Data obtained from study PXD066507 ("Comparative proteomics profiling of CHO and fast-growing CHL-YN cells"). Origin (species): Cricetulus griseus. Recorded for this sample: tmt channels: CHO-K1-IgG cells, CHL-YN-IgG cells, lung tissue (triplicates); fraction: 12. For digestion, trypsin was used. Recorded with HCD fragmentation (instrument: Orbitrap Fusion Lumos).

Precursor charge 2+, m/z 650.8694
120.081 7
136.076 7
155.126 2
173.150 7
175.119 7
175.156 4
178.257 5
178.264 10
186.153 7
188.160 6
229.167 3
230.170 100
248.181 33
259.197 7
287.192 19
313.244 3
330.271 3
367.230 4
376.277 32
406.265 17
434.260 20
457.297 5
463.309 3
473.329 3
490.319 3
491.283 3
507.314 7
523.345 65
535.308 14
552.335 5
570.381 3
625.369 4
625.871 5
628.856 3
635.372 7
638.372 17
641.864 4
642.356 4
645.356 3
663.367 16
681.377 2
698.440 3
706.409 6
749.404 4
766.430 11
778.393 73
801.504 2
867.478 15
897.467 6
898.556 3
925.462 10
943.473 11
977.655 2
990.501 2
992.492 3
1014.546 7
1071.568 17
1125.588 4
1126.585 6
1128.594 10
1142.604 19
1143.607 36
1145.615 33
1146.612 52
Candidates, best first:
1. [TMT6plex]-GFTQDFK[TMT6plex], probability 99%
Modifications: a TMT 6/10/11-plex tag on the N-terminus and a TMT 6/10/11-plex tag on K7
Calculated monoisotopic mass: 1299.7229 Da
Precursor mass error: +1.0 ppm
Explained intensity: 57%
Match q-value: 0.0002
Neutral mass: 1299.724 Da
Residues whose order the peaks leave open: none
Interpreted peaks:
m/z 376.277: y_1
m/z 523.345: y_2
m/z 638.372: y_3
m/z 766.430: y_4
m/z 867.478: y_5
m/z 1014.546: y_6
m/z 287.192: b_1
m/z 434.260: b_2
m/z 535.308: b_3
m/z 663.367: b_4
m/z 778.393: b_5
m/z 925.462: b_6
m/z 749.404: y_4-NH3
m/z 645.356: b_4-H2O
m/z 259.197: a_1
m/z 406.265: a_2
m/z 507.314: a_3
m/z 635.372: a_4
m/z 897.467: a_6
m/z 641.864: precursor-H2O++
m/z 642.356: precursor-NH3++
m/z 120.081: immonium F
m/z 230.170: intact tag